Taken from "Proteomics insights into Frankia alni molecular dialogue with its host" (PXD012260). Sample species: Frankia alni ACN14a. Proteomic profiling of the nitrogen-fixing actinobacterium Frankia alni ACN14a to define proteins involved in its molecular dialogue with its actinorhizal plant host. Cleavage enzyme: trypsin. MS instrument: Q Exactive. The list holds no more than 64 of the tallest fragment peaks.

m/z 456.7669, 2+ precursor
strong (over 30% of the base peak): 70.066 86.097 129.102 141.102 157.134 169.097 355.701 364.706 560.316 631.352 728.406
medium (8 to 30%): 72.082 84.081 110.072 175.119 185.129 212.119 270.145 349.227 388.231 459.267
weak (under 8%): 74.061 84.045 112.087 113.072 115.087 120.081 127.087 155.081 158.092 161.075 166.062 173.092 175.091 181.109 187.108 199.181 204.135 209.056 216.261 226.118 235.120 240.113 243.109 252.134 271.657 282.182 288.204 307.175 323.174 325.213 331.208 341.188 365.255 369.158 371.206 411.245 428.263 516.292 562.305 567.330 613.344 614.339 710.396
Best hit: ALPATAGGVR, 99%
PTMs: none | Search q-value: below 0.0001 | Organism: Frankia alni | Measured neutral mass: 911.519 Da | Order not fixed by the main ion series: A1-L2, G8-V9
Fragment ions: 560.316 -> y6, 70.066 -> Imm-P, 364.706 -> y8++, 157.134 -> a2, 169.097 -> int PA, 355.701 -> y8-H2O++, 141.102 -> int PA-CO, 86.097 -> Imm-L/I, 631.352 -> y7, 728.406 -> y8, 459.267 -> y5, 388.231 -> y4, 175.119 -> y1, 185.129 -> b2, 72.082 -> Imm-V, 270.145 -> int PAT, 613.344 -> y7-H2O, 307.175 -> y7-H2O++, 112.087 -> Imm-R-NH3, 173.092 -> int AT, 74.061 -> Imm-T, 271.657 -> y6-H2O++, 331.208 -> y3, 252.134 -> int PAT-H2O, 158.092 -> y1-NH3, 710.396 -> y8-H2O, 371.206 -> y4-NH3, 155.081 -> int AT-H2O, 282.182 -> b3